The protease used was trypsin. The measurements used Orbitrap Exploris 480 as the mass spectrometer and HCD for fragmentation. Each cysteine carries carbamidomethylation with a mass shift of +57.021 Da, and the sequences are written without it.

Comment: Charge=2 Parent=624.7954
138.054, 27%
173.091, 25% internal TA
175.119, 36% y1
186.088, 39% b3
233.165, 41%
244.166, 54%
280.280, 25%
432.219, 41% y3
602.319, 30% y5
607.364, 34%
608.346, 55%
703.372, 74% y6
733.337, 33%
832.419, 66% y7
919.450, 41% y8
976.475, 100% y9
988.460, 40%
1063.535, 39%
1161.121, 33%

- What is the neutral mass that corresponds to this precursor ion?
  1247.576 Da, calculated as (m/z − 1.00728) × 2.

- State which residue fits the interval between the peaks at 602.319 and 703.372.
  Observed difference: 101.053. Matching residue: threonine (T). Residue mass: 101.048.

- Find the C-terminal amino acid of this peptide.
  Arginine, R.

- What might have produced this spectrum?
  GGASGSETAVEQR 0.99

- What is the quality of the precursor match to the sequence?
  Theoretical m/z 624.7944; mass error +1.6 ppm.